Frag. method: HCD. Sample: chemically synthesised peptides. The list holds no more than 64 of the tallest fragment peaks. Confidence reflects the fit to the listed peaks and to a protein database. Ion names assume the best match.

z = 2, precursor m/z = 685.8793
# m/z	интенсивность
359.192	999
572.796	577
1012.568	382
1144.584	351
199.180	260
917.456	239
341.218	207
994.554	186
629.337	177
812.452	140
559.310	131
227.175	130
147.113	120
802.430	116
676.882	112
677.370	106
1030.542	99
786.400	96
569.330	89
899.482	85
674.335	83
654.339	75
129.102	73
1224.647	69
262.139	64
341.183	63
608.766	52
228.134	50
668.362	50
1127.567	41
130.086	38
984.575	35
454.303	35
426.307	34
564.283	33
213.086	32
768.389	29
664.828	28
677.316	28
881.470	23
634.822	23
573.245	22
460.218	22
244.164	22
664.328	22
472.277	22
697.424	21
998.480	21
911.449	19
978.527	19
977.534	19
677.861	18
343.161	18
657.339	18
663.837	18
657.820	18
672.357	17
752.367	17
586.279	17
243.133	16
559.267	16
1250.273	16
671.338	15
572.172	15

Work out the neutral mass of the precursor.
Neutral mass = 2 × (m/z − 1.00728) = 1369.744 Da.

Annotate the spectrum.
- y1, 147.113
- y2, 262.139
- y3, 359.192
- y4, 472.277
- y5, 559.310
- y6, 674.335
- y7, 802.430
- y8, 917.456
- y9, 1030.542
- y10, 1144.584
- y10^2+, 572.796
- y11^2+, 629.337
- b2, 227.175
- b3, 341.218
- b4, 454.303
- b5, 569.330
- b6, 697.424
- b7, 812.452
- b8, 899.482
- b9, 1012.568
- b11, 1224.647
- y1-H2O, 129.102
- y1-NH3, 130.086
- y3-H2O, 341.183
- y10-NH3, 1127.567
- y10-NH3^2+, 564.283
- b8-H2O, 881.470
- b9-H2O, 994.554
- a2, 199.180
- a4, 426.307
- a9, 984.575
- p-NH3^2+, 677.370
- int(PD), 213.086
- int(IN), 228.134
- int(NLD), 343.161

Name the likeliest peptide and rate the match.
LINLDKDSIPDK, 0.99

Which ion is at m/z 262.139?
You are looking at y2 at m/z 262.139, which corresponds to the last 2 residues (DK), charge 1+.

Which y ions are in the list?
y1, y2, y3, y4, y5, y6, y7, y8, y9, y10 and y11.

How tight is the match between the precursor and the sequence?
With a calculated m/z of 685.8799, the error comes to -0.9 ppm.